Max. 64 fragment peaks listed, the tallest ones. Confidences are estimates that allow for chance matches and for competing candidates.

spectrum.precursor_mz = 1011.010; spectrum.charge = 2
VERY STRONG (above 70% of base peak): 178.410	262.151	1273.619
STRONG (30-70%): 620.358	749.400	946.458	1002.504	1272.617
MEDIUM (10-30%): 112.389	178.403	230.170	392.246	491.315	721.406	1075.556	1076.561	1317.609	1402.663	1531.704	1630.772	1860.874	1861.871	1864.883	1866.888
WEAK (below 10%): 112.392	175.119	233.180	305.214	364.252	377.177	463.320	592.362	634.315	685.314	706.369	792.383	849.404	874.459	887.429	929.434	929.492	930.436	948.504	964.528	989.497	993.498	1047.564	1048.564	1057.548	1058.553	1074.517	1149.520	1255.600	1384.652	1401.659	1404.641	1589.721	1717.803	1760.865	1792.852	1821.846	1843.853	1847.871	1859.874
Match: [TMTpro]-SVEEPTQPGGTGLSDSR
Confidence: very high, 99%
Matched intensity: 53% | Bond coverage: 12 of 16 | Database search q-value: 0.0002 | Source protein: Kinesin light chain 2 (KLC2, Q9H0B6)
Annotation:
175.12 y1
262.15 y2
305.21 intact tag
364.25 a1
377.18 y3
392.25 b1
463.32 a2
491.32 b2
592.36 a3
620.36 b3
634.32 y6
721.41 a4
749.40 b4
792.38 y8
849.40 y9
929.43 y10-NH3
929.49 b6-H2O
946.46 y10
1002.50 prec-NH3++
1047.56 a7
1048.56 a7 13C
1057.55 b7-H2O
1058.55 b7-H2O 13C
1074.52 y11
1075.56 b7
1076.56 b7 13C
1255.60 y13-NH3
1272.62 y13
1401.66 y14

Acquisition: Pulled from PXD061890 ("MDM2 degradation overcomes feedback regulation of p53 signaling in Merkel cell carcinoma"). Sample origin: Homo sapiens. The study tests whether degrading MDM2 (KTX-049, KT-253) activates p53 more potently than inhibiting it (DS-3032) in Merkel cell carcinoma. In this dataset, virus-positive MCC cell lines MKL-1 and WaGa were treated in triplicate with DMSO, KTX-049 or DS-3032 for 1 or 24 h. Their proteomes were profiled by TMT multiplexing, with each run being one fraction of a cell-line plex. The peptides result from digestion with trypsin. The peptide ions were fragmented by HCD; the mass spectrometer was Orbitrap Fusion Lumos.